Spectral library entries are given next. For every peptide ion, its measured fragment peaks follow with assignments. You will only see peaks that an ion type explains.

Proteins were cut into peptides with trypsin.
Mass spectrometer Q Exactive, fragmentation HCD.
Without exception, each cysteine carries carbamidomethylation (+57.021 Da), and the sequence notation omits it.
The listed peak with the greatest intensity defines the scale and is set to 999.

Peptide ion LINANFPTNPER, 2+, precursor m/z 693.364
120.08 186 immonium F
158.09 64 y1-NH3
175.12 118 y1
186.09 164 int NA
199.18 606 a2
227.18 258 b2
228.13 60 int IN
262.12 22 int NF
299.17 43 int INA
300.13 88 int NAN
341.22 189 b3
384.19 41 y3-NH3
401.22 188 y3
412.26 57 b4
447.20 80 int NANF
498.23 39 y4-NH3
509.27 43 b5-NH3
515.26 62 y4
526.30 43 b5
616.30 50 y5
656.34 22 b6-NH3
673.37 25 b6
696.34 21 y6-NH3
713.36 999 y6
860.43 326 y7
974.47 369 y8
1045.51 181 y9
1142.53 84 y10-NH3
1159.55 438 y10
Confidence in the match: firm, 99%

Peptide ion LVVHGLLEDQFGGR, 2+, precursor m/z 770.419
101.07 86 immonium Q
110.07 600 immonium H
120.08 214 immonium F
175.12 180 y1
185.17 266 a2
195.09 88 int HG
209.14 73 int VH-CO
213.16 334 b2
237.14 135 int VH
289.16 36 y3
294.16 35 int VHG
308.17 39 int HGL
407.24 72 int VHGL
421.29 100 a4
436.23 70 y4
449.29 138 b4
506.31 98 b5
547.27 29 y5-NH3
564.29 162 y5
605.81 34 y11-H2O^2
614.81 935 y11^2
619.39 127 b6
664.34 271 y12^2
679.32 152 y6
713.88 34 y13^2
732.48 65 b7
761.91 41 precursor-NH3^2
808.36 180 y7
861.52 26 b8
921.45 280 y8
976.54 30 b9
1034.53 209 y9
1091.55 999 y10
1228.61 282 y11
1310.66 36 y12-NH3
1327.68 81 y12
Confidence in the match: firm, 99%